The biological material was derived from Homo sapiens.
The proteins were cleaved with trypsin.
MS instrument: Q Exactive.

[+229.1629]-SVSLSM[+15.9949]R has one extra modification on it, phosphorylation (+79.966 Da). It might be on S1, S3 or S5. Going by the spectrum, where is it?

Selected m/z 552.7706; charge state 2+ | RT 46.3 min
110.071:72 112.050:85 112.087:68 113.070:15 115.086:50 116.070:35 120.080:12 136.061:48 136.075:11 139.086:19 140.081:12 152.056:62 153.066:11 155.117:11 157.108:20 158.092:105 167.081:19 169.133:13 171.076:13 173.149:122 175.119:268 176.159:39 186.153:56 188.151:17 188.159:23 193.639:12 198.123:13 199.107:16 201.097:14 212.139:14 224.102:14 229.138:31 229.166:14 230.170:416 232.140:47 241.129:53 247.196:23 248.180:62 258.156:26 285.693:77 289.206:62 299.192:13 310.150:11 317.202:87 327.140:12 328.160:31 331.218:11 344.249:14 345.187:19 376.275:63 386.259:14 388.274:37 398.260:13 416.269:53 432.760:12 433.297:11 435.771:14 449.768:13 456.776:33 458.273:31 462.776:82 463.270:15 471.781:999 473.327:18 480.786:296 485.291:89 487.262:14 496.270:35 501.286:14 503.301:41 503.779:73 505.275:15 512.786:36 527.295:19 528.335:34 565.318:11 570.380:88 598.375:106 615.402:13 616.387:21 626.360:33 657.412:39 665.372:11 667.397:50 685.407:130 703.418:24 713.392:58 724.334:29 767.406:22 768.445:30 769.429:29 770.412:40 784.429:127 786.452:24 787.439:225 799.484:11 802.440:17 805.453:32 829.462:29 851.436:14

The site is S5: [+229.1629]-SVSLS[+79.9663]M[+15.9949]R. Take b3 at 503.301 and b4 at 616.387: this evidence fits S5 and not S3. There is a fit between b1 at 317.202, b2 at 416.269 and b3 at 503.301 and S5, and none between b1 at 317.202, b2 at 416.269 and b3 at 503.301 and S1.

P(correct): 95%
Explained peaks: 230.170 cleaved tag, 175.119 y1, 685.407 b5-H3PO4, 598.375 b4-H2O, 158.092 y1-NH3, 485.291 b3-H2O, 317.202 b1, 503.779 prec-H3PO4 2+, 112.087 immonium R-NH3, 289.206 a1, 416.269 b2, 503.301 b3, 388.274 a2, 724.334 y6-CH4SO, 258.156 y2-CH4SO, 616.387 b4, 157.108 y1-H2O, 398.260 b2-H2O